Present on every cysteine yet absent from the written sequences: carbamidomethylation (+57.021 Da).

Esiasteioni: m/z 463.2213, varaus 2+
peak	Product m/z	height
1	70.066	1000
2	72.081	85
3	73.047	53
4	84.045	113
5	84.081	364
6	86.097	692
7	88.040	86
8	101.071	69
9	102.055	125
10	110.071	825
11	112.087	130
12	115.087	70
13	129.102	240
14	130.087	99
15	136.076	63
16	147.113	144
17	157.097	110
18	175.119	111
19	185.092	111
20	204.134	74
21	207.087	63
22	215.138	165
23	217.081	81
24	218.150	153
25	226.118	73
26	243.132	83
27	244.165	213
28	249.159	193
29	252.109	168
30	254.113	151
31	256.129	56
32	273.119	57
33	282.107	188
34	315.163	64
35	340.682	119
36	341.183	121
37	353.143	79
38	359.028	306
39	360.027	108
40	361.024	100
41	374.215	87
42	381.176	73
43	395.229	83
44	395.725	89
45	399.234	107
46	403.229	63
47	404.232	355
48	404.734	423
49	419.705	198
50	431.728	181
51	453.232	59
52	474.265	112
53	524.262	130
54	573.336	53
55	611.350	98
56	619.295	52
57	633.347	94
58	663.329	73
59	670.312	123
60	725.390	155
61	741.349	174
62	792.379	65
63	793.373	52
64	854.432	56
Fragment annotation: imm. P (70.066), imm. E-H2O (84.045), imm. K-NH3 (84.081), imm. E (102.055), imm. H (110.071), y1-H2O (129.102), y1-NH3 (130.087), y1 (147.113), a2 (157.097), b2 (185.092), y2 (218.150), int(PAG) (226.118), b3 (256.129), y8²⁺ (419.705), y6 (670.312), y7 (741.349)
Likeliest peptide: SPAGHEEAK
Confidence: 65%
Precursor neutral mass: 924.428 Da

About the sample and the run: Sample: Homo sapiens. Sample details: strain: A549; material: cells; extract: PGAM1 immunoprecipitate, in-gel digest. The protease used was trypsin. Run on Q Exactive HF, fragmented with HCD.